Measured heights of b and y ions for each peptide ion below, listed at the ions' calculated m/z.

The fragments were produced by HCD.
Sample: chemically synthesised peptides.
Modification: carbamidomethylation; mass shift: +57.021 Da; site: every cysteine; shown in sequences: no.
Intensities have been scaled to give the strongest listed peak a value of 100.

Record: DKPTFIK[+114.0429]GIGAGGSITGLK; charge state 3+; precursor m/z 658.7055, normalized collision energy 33
147.113 9 y1
244.129 15 b2
260.197 3 y2
317.218 8 y3
341.182 2 b3
418.266 17 y4
472.764 3 b7++
531.350 5 y5
589.298 5 b5
618.382 4 y6
636.867 6 y13++
675.404 12 y7
702.382 13 b6
732.425 45 y8
766.943 2 y15++
803.462 20 y9
860.484 100 y10
865.994 9 y17++
944.520 7 b7
973.568 10 y11
1001.541 11 b8
1030.589 37 y12
1272.727 9 y13
1385.811 3 y14

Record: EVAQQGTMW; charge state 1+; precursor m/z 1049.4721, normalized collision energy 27
205.097 18 y1
229.118 34 b2
300.155 20 b3
336.138 37 y2
428.214 58 b4
556.273 65 b5
613.294 33 b6
622.265 100 y5
714.342 52 b7
750.324 26 y6
821.361 19 y7
845.382 40 b8

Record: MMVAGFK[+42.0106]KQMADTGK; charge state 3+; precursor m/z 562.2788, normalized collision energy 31
147.113 20 y1
204.134 18 y2
263.088 32 b2
305.182 38 y3
420.209 6 y4
491.246 5 y5
524.776 11 y9++
598.311 16 y10++
622.286 13 y6
626.821 49 y11++
662.340 100 y12++
711.874 84 y13++
750.345 14 y7
777.394 39 y14++
878.440 23 y8
1048.546 6 y9

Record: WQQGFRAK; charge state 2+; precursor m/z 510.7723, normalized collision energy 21
147.113 5 y1
218.150 4 y2
315.145 55 b2
353.703 4 y6++
374.251 4 y3
417.733 16 y7++
437.720 3 b7++
443.204 11 b3
521.319 3 y4
578.341 33 y5
706.399 100 y6
803.395 4 b6
834.458 8 y7
874.432 4 b7

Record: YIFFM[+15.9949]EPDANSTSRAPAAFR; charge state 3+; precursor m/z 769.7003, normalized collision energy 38
175.119 27 y1
277.155 38 b2
322.187 2 y2
393.224 2 y3
424.223 7 b3
438.246 4 y8++
488.770 2 y9++
532.286 5 y10++
561.314 17 y5
589.307 2 y11++
624.826 95 y12++
632.352 13 y6
682.339 8 y13++
730.866 100 y14++
795.387 32 y15++
868.905 7 y16++
942.439 5 y17++
1015.973 2 y18++

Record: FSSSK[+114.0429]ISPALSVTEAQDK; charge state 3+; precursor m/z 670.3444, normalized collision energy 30
147.113 10 y1
235.108 19 b2
262.140 11 y2
322.140 1 b3
346.167 2 y6++
390.198 9 y3
395.701 2 y7++
426.217 4 b7++
461.235 27 y4
474.743 2 b8++
495.759 1 y9++
510.261 5 b9++
566.803 4 b10++
579.804 13 y11++
590.278 25 y5
623.320 4 y12++
651.310 7 b5
691.326 100 y6
764.394 14 b6
774.899 45 b14++
790.394 37 y7
810.417 77 b15++
844.447 2 y15++
851.426 17 b7
877.426 74 y8
887.963 2 y16++
948.479 5 b8
990.510 21 y9
1019.516 23 b9
1061.547 8 y10
1132.600 5 b10
1158.600 14 y11
1219.632 10 b11
1245.632 6 y12
1358.716 2 y13

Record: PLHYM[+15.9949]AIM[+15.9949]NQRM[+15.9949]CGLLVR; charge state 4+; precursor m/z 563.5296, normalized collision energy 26
175.119 4 y1
211.144 2 b2
274.187 2 y2
329.655 13 b5++
348.203 4 b3
365.173 21 b6++
387.271 13 y3
421.715 10 b7++
463.225 4 b11+++
470.565 7 y11+++
495.233 9 b8++
500.355 5 y4
508.260 4 y12+++
510.776 10 y8++
511.266 4 b4
552.254 2 b9++
557.377 4 y5
574.805 6 y9++
580.951 2 y14+++
584.588 3 b14+++
631.826 37 y10++
635.305 4 y15+++
658.302 6 b5
680.991 3 y16+++
694.334 1 b11++
705.344 100 y11++
717.408 1 y6
718.686 4 y17+++
729.339 34 b6
761.886 8 y12++
767.852 2 b12++
797.405 12 y13++
842.423 5 b7
847.867 1 b13++
864.443 1 y7
870.922 2 y14++
876.378 9 b14++
989.458 1 b8

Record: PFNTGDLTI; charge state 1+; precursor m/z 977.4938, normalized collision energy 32
233.150 4 y2
245.128 45 b2
359.171 84 b3
460.219 32 b4
517.241 8 b5
619.330 4 y6
632.267 100 b6
745.352 24 b7
846.399 11 b8

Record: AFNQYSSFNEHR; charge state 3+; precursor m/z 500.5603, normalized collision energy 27
156.593 3 y2++
175.119 13 y1
219.113 40 b2
312.178 20 y2
333.156 6 b3
351.670 11 y5++
395.186 19 y6++
438.702 34 y7++
441.220 4 y3
520.233 47 y8++
555.263 35 y4
584.263 15 y9++
641.284 100 y10++
702.332 19 y5
714.818 15 y11++
789.364 41 y6
876.396 73 y7
1039.459 59 y8

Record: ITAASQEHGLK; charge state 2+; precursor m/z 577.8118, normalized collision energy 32
147.113 8 y1
215.139 38 b2
260.197 2 y2
286.176 7 b3
317.218 11 y3
357.213 4 b4
399.709 10 y7++
435.227 16 y8++
454.277 18 y4
470.746 36 y9++
521.270 55 y10++
583.320 10 y5
711.378 11 y6
798.410 54 y7
838.405 2 b8
869.448 49 y8
895.427 6 b9
940.485 100 y9
1008.511 3 b10
1041.532 36 y10

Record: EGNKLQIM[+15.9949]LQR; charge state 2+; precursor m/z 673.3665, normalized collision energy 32
175.119 74 y1
187.071 7 b2
301.114 14 b3
303.178 18 y2
416.262 17 y3
429.209 17 b4
523.313 30 y8++
542.293 34 b5
563.297 40 y4
580.334 12 y9++
608.845 12 y10++
670.352 9 b6
676.381 42 y5
783.436 7 b7
804.440 100 y6
917.524 74 y7

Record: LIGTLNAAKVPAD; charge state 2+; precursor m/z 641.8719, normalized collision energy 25
205.082 1 y2
227.175 19 b2
284.197 5 b3
302.135 100 y3
385.245 13 b4
401.203 7 y4
449.753 1 y9++
491.308 2 b10++
498.329 5 b5
528.788 4 y11++
529.298 10 y5
539.835 3 b11++
575.353 6 b12++
585.330 5 y12++
600.335 15 y6
612.372 2 b6
671.372 10 y7
683.409 4 b7
754.446 2 b8
785.415 20 y8
882.541 5 b9
898.499 9 y9
981.609 44 b10
999.547 2 y10
1056.568 20 y11

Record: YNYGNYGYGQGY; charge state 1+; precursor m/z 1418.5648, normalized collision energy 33
182.081 9 y1
239.103 9 y2
278.114 100 b2
367.161 19 y3
424.183 15 y4
441.177 36 b3
498.198 44 b4
587.246 22 y5
612.241 53 b5
644.267 24 y6
775.305 41 b6
807.331 25 y7
832.326 21 b7
995.389 14 b8
1052.411 7 b9

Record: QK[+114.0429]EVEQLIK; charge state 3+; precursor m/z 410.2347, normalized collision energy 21
147.113 63 y1
186.106 10 b2++
251.173 11 y4++
260.197 47 y2
300.161 11 b4++
364.682 12 b5++
373.281 66 y3
501.340 100 y4
550.819 14 y8++
599.315 14 b4
630.382 75 y5
729.451 14 y6